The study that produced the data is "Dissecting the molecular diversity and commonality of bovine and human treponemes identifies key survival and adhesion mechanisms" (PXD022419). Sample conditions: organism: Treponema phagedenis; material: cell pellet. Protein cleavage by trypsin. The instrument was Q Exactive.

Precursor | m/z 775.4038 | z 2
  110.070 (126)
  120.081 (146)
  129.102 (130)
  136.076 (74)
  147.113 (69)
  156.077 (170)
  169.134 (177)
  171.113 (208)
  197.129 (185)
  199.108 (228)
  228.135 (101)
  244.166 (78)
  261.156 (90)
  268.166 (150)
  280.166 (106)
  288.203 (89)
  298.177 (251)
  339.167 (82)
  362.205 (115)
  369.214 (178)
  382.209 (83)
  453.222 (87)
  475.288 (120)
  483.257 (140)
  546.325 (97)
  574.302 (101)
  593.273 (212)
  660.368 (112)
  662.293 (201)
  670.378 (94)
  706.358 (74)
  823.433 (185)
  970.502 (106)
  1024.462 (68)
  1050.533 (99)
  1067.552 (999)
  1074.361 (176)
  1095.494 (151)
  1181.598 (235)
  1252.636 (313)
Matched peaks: y1 at 147.11, y2 at 261.16, y3 at 362.21, y4 at 475.29, y5 at 546.33, y6 at 660.37, y7 at 823.43, y8 at 970.50, y9 at 1067.55, y10 at 1181.60, y11 at 1252.64, b2 at 199.11, b3 at 298.18, b4 at 369.21, b5 at 483.26, y1-H2O at 129.10, y9-NH3 at 1050.53, b3-H2O at 280.17, a2 at 171.11, internal-PV-CO at 169.13, internal-PV at 197.13, internal-PVA at 268.17, internal-PVAN at 382.21, internal-PFYNA at 593.27, internal-PFYNAL at 706.36, Imm-F at 120.08, Imm-Y at 136.08
Peptide matches:
1. TPVANPFYNALTNK (99%)
Chemical formula: C71H108N18O21
Monoisotopic mass: 1548.7936 Da
Bonds covered: 12 of 13
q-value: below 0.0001
Measured neutral mass: 1548.793 Da
Stretches of unproven order: T1-P2